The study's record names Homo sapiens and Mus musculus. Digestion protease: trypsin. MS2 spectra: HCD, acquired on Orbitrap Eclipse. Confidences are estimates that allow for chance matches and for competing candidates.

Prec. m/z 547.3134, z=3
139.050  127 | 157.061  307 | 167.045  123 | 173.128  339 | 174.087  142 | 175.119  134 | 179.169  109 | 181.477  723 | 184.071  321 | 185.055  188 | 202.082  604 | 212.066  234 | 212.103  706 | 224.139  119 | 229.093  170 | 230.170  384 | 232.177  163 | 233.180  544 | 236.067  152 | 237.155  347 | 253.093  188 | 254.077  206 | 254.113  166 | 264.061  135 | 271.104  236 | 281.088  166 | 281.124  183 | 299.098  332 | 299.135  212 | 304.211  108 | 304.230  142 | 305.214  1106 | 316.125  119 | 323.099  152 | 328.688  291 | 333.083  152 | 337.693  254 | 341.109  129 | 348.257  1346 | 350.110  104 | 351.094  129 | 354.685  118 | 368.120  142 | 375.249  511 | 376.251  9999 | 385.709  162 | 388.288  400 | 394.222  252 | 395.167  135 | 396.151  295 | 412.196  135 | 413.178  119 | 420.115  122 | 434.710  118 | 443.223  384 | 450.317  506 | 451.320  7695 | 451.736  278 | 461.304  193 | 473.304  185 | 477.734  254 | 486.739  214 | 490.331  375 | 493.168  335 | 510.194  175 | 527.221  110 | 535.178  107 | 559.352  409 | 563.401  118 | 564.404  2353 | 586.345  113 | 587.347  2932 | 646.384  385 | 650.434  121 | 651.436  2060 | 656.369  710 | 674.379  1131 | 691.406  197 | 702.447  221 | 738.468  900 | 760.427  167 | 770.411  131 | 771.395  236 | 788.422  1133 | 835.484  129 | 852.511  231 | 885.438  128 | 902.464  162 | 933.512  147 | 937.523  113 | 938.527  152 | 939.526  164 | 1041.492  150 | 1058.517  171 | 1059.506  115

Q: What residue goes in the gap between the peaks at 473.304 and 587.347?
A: The gap amounts to 114.043; the matching residue is asparagine (N) at residue mass 114.043.

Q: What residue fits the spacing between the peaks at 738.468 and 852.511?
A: The gap comes to 114.043. The residue that fits is asparagine (N), residue mass 114.043.

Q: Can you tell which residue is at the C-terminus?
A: Lysine [K].

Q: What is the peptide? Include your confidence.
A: [+304.2071]-APNSNNSSIK[+304.2071]
Estimated probability: 0.99

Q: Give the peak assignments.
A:
376.251	b1
451.320	y1
587.347	b3
564.404	y2
651.436	y3
348.257	a1
788.422	b5
674.379	b4
305.214	whole tag
738.468	y4
656.369	b4-H2O
212.103	int(PN)
202.082	int(NS)
559.352	a3
646.384	a4
184.071	int(NS-H2O)
771.395	b5-NH3
852.511	y5
299.135	int(PNS)
473.304	b2
281.124	int(PNS-H2O)
1058.517	b8-H2O
229.093	int(NN)
760.427	a5
902.464	b6
174.087	int(NS-CO)
770.411	b5-H2O
835.484	y5-NH3
885.438	b6-NH3
413.178	int(PNSN)
316.125	int(NSN)
1059.506	b8-NH3
527.221	int(PNSNN)

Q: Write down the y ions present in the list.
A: y1, y2, y3, y4 and y5.

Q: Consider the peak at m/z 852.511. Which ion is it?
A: The ion at m/z 852.511 is y5, corresponding to the last 5 residues (NSSIK), charge 1+.